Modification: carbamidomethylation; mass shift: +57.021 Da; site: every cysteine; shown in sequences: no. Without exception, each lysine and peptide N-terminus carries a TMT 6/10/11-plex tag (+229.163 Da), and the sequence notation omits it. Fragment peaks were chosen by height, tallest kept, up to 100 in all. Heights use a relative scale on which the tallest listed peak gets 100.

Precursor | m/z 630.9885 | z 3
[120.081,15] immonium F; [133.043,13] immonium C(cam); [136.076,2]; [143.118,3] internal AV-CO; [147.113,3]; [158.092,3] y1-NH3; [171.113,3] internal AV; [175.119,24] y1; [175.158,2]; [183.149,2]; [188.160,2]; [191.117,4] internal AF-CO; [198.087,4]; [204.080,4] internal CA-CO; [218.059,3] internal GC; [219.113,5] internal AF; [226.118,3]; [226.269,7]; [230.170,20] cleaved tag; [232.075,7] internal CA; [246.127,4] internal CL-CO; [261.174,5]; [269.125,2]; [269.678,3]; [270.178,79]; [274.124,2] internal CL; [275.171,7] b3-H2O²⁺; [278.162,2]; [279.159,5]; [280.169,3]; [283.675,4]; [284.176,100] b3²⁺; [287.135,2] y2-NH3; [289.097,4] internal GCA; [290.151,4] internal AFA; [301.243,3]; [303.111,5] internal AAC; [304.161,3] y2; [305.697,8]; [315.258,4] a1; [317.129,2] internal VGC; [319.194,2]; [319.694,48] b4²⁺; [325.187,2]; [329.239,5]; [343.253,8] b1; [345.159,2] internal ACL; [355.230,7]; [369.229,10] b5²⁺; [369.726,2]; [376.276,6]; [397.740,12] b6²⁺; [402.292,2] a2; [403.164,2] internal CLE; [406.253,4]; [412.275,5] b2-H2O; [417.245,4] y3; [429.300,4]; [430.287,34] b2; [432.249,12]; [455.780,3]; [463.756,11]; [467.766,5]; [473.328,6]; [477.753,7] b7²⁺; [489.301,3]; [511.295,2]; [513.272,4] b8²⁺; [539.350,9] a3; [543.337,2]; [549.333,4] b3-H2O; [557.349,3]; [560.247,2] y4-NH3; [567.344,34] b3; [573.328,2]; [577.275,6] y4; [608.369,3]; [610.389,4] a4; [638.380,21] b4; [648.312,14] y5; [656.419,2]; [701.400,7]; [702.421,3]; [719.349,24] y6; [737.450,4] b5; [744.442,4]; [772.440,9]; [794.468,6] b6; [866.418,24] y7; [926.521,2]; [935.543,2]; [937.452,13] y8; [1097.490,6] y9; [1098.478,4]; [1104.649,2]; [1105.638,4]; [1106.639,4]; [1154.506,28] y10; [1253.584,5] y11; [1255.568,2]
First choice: LSHAVGCAFAACLER
Match confidence: near certain
Chemical formula: C78[13C]4H132N23[15N]O23S2; Calculated monoisotopic mass: 1889.9443 Da; Backbone bonds with an ion: 14 of 14; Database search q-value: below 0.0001

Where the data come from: Species sampled: Homo sapiens. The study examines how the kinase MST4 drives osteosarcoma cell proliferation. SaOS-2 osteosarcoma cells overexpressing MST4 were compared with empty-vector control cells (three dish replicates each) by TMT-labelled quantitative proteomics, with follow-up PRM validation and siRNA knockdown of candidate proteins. Cell pellets lysed in SDT buffer, FASP trypsin digestion, TMT 6-plex labelling, high-pH reverse-phase fractionation, nanoLC C18 separation, Orbitrap data-dependent top10 HCD acquisition in positive mode. Recorded for this sample: strain: SaOS-2; material: osteosarcoma cells; tmt mix: MST4 overexpression and empty vector control, three replicates each. Protein cleavage by trypsin. Instrument: Orbitrap Fusion; fragmentation: HCD.